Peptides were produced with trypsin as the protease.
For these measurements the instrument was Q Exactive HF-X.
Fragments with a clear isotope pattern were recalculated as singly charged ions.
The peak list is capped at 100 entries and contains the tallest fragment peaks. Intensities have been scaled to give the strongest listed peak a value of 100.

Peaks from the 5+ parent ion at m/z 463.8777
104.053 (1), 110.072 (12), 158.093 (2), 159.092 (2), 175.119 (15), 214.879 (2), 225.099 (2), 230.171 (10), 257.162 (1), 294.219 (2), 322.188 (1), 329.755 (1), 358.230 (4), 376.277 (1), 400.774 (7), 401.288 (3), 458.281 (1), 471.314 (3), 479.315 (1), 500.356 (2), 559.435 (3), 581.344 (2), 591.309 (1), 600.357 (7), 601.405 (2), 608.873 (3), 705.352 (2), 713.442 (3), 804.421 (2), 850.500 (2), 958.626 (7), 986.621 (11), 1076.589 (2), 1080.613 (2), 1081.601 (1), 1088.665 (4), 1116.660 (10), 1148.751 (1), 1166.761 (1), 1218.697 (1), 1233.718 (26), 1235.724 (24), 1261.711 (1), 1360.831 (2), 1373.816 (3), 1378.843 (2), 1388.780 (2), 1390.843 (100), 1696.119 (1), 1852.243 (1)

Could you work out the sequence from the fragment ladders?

Converting the precursor at m/z 463.8777 (5+) to neutral mass gives 2314.352 Da.

y series read C-terminus first; origin at water plus a proton (19.018):
y1 175.119: +156.101 = R
y3 401.288: +226.169 = a gap consistent with L/I + L/I
y4 500.356: +99.068 = V
y5 601.405: +101.049 = T
y(n) 1166.761: +565.356 = unidentified residues
y(n) 1378.843: +212.082 = a gap (could be D + P, in either order)
Between the last y ion and the whole peptide (MH+): 936.52 = unidentified residues

The b-ion series, read from the N-terminus, with a start of 1.007 (one proton):
b1 358.230: +357.223 = Q with the terminal +229.16
b2 471.314: +113.084 = L/I
b3 600.357: +129.043 = E
b4 713.442: +113.085 = L/I
b5 850.500: +137.058 = H

Between the cleavages of b 850.500 and y 1378.843, by the precursor mass: 87.02 = S

Together the steps give [+229.1629]-QLELHS<212.082><565.356>TV<226.169>R, with each open stretch written as its mass. L = Leu or Ile.

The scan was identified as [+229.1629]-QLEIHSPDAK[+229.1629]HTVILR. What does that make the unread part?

The gap of 212.082 is PD, calculated 212.080.
The gap of 565.356 is AK[+229.1629]H, calculated 565.354.
The gap of 226.169 is IL, calculated 226.168.
Total: 2314.353 Da calculated, 2314.352 Da from the precursor.

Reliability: very strong
Marked peaks:
m/z 175.119: y1 +R
m/z 401.288: y3 +IL
m/z 500.356: y4 +V
m/z 601.405: y5 +T
m/z 1166.761: y8 +AK[+229.1629]H
m/z 1378.843: y10 +PD
m/z 358.230: b1 +[+229.1629]-Q
m/z 471.314: b2 +L
m/z 600.357: b3 +E
m/z 713.442: b4 +I
m/z 850.500: b5 +H
m/z 158.093: y1-NH3
m/z 1148.751: y8-H2O
m/z 1360.831: y10-H2O
m/z 110.072: imm. H
m/z 230.171: whole tag